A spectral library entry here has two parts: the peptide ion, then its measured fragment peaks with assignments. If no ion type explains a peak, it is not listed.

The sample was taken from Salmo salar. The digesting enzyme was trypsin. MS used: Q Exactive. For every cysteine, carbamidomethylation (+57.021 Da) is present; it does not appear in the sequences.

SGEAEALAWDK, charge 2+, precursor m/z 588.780
262.14,80.5% y_2
274.10,84.6% b_3
345.14,22.5% b_4
448.22,95.2% y_3
519.26,100.0% y_4
632.34,50.8% y_5
703.38,82.2% y_6
814.40,10.8% y_7-H2O
832.43,41.4% y_7
903.46,55.2% y_8
Confidence in the match: confident, 99%